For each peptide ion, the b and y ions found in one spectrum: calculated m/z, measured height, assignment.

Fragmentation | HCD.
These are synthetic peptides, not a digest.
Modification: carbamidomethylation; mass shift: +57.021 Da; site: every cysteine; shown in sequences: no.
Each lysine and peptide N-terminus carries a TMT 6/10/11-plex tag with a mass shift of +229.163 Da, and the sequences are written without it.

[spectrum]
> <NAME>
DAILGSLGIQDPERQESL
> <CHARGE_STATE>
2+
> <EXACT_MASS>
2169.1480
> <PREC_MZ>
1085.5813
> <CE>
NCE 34
mz, height, label
345.197, 190, b1
416.234, 250, b2
529.318, 320, b3
632.336, 80, y5
642.402, 190, b4
699.424, 80, b5
786.456, 100, b6
847.967, 30, b14^2+
858.432, 1000, y7
899.540, 70, b7
956.561, 90, b8
973.458, 20, y8
976.518, 60, b16^2+
1020.034, 30, b17^2+
1069.646, 60, b9
1101.517, 30, y9
1197.704, 40, b10
1214.601, 10, y10
1271.623, 50, y11
1312.731, 250, b11
1384.707, 20, y12
1471.739, 30, y13
1528.760, 80, y14
1641.844, 60, y15
1825.965, 20, y17

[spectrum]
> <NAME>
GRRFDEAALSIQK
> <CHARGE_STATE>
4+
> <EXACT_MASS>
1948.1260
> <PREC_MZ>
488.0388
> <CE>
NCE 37
mz, height, label
252.671, 50, y2^2+
287.835, 50, b5^3+
300.201, 20, b3^2+
309.213, 30, y3^2+
330.849, 40, b6^3+
354.528, 70, b7^3+
376.276, 760, y1
378.207, 160, b8^3+
415.902, 70, b9^3+
431.248, 350, b5^2+
444.912, 120, b10^3+
495.770, 90, b6^2+
504.334, 1000, y2
531.288, 170, b7^2+
566.807, 580, b8^2+
602.343, 20, y9^2+
617.418, 90, y3
623.349, 330, b9^2+
666.865, 460, b10^2+
704.450, 50, y4
723.407, 30, b11^2+

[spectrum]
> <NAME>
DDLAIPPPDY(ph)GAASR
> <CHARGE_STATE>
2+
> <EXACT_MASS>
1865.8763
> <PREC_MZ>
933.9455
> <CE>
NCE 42
mz, height, label
175.119, 180, y1
262.151, 60, y2
333.188, 50, y3
345.197, 160, b1
404.225, 20, y4
458.682, 30, y8^2+
460.224, 1000, b2
507.208, 30, y9^2+
573.308, 690, b3
644.345, 920, b4
704.276, 250, y6
757.429, 150, b5
819.303, 30, y7
916.356, 130, y8
1013.409, 120, y9
1110.462, 190, y10
1223.546, 10, y11

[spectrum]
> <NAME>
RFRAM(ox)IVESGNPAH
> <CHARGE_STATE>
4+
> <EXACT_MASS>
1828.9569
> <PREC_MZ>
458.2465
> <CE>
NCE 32
mz, height, label
156.077, 1000, y1
162.587, 40, y3^2+
227.114, 80, y2
303.176, 60, b5^3+
324.167, 290, y3
340.871, 60, b6^3+
373.893, 120, b7^3+
416.908, 230, b8^3+
438.210, 30, y4
445.918, 60, b9^3+
464.926, 90, b10^3+
495.231, 50, y5
502.940, 280, b11^3+
510.802, 70, b6^2+
560.337, 80, b7^2+
582.263, 110, y6
624.858, 150, b8^2+
668.374, 30, b9^2+
696.885, 440, b10^2+
711.306, 50, y7
753.906, 630, b11^2+

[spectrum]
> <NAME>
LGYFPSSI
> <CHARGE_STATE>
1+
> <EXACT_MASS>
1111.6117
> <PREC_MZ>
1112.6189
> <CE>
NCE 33
mz, height, label
219.134, 20, y2
306.166, 30, y3
343.254, 320, b1
400.276, 410, b2
403.219, 180, y4
550.287, 70, y5
563.339, 1000, b3
710.407, 550, b4
894.492, 20, b6
981.524, 10, b7

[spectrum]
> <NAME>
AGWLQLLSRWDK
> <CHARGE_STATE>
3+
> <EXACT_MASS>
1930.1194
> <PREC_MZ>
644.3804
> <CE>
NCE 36
mz, height, label
301.207, 312, b1
339.195, 21, y3^2+
358.229, 167, b2
376.276, 1000, y1
417.245, 62, y4^2+
460.761, 62, y5^2+
491.303, 375, y2
517.303, 104, y6^2+
544.308, 500, b3
573.845, 83, y7^2+
627.880, 312, b9^2+
637.875, 104, y8^2+
657.392, 479, b4
677.382, 646, y3
694.417, 167, y9^2+
720.919, 62, b10^2+
778.433, 792, b11^2+
785.451, 792, b5
787.456, 646, y10^2+
815.967, 458, y11^2+
898.535, 396, b6
920.515, 62, y5
1011.619, 146, b7
1033.599, 62, y6
1098.651, 62, b8
1146.683, 62, y7
1274.742, 42, y8
1387.826, 42, y9

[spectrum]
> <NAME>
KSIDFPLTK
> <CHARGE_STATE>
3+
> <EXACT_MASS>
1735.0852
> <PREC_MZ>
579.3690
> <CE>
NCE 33
mz, height, label
294.218, 20, b1^2+
337.734, 40, b2^2+
344.234, 70, y4^2+
376.276, 60, y1
394.276, 70, b3^2+
417.768, 20, y5^2+
451.789, 1000, b4^2+
477.323, 130, y2
525.323, 250, b5^2+
573.850, 80, b6^2+
590.407, 80, y3
630.392, 60, b7^2+
680.916, 20, b8^2+
687.460, 200, y4
834.529, 170, y5
902.571, 50, b4
949.556, 30, y6
1049.640, 20, b5

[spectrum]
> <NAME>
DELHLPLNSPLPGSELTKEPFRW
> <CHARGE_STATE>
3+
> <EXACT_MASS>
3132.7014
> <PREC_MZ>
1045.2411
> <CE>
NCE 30
mz, height, label
345.197, 133, b1
362.695, 200, b4^2+
419.237, 200, b5^2+
474.240, 267, b2
524.305, 67, b7^2+
581.327, 133, b8^2+
587.324, 400, b3
605.319, 267, y4
624.843, 200, b9^2+
653.379, 67, y8^2+
673.369, 133, b10^2+
724.383, 800, b4
729.911, 200, b11^2+
734.362, 67, y5
837.467, 1000, b5
838.454, 800, y12^2+
943.522, 267, y14^2+
987.038, 133, y15^2+
1044.060, 67, y16^2+
1149.128, 800, y18^2+
1205.670, 133, y19^2+
1274.200, 67, y20^2+
1675.901, 267, y12

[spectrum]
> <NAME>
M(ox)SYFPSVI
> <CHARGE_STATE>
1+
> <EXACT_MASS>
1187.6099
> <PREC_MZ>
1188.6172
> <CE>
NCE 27
mz, height, label
377.206, 110, b1
415.255, 90, y4
464.238, 80, b2
562.324, 60, y5
627.301, 350, b3
774.369, 1000, b4
871.422, 20, b5
958.454, 110, b6
1057.523, 250, b7

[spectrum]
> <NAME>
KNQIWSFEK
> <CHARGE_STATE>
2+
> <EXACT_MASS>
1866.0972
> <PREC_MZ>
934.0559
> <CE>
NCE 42
mz, height, label
376.276, 680, y1
471.810, 80, b4^2+
505.318, 270, y2
564.850, 40, b5^2+
587.428, 530, b1
608.366, 40, b6^2+
652.387, 210, y3
701.471, 500, b2
739.419, 310, y4
829.530, 1000, b3
925.498, 240, y5
942.614, 320, b4
1038.582, 70, y6
1128.693, 130, b5
1215.725, 80, b6
1280.684, 60, y8

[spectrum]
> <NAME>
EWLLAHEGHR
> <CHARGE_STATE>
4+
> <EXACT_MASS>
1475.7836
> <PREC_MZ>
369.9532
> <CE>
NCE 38
mz, height, label
175.119, 420, y1
312.178, 50, y2
318.154, 590, y5^2+
353.673, 180, y6^2+
359.213, 1000, b1
369.199, 470, y3
410.215, 40, y7^2+
498.242, 590, y4
545.292, 350, b2
635.301, 120, y5
658.376, 40, b3
706.338, 90, y6

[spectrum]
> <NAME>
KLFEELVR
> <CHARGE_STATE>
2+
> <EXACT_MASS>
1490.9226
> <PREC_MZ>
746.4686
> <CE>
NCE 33
mz, height, label
175.119, 1000, y1
274.187, 60, y2
387.271, 360, y3
488.815, 100, b4^2+
516.314, 400, y4
553.337, 510, b5^2+
587.428, 240, b1
609.879, 550, b6^2+
645.357, 60, y5
659.413, 470, b7^2+
700.512, 110, b2
792.425, 70, y6
847.581, 60, b3
905.509, 130, y7
976.623, 180, b4
1105.666, 230, b5
1218.750, 150, b6
1317.818, 190, b7